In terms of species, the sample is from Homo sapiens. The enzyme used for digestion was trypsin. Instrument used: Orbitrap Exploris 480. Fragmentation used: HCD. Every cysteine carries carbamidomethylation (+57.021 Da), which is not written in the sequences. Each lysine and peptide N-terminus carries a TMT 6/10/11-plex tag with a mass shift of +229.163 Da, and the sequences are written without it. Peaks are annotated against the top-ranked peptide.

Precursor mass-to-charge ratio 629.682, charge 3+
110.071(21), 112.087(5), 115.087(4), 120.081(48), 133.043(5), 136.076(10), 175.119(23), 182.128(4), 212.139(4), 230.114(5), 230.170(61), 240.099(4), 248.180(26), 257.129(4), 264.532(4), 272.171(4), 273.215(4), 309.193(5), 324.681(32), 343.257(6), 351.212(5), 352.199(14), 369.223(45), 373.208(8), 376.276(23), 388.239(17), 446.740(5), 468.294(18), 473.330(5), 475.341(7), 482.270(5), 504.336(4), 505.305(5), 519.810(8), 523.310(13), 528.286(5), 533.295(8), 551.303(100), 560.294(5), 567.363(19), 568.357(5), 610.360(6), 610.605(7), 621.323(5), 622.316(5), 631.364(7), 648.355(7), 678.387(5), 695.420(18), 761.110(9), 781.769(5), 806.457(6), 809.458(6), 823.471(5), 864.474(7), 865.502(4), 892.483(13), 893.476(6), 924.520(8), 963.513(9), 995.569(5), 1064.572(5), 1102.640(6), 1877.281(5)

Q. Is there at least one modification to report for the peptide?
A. No, there is none to report.

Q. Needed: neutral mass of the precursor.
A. It comes to 1886.024 Da, via (m/z − 1.00728) × 3.

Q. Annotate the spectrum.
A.
mz,ion
175.119,y1 +R
272.171,y2 +P
369.223,y3 +P
468.294,y4 +V
567.363,y5 +V
695.420,y6 +Q
823.471,y7 +Q
924.520,y8 +T
995.569,y9 +A
388.239,b2 +AS
551.303,b3 +Y
648.355,b4 +P
892.483,b6 +PF
963.513,b7 +A
1064.572,b8 +T
351.212,y3-H2O
352.199,y3-NH3
678.387,y6-NH3
806.457,y7-NH3
533.295,b3-H2O
273.215,a1
523.310,a3
230.114,int. TQ
112.087,Imm-R-NH3
120.081,Imm-F
136.076,Imm-Y
230.170,cleaved tag

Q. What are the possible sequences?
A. ASYPPFATQQVVPPR (99%)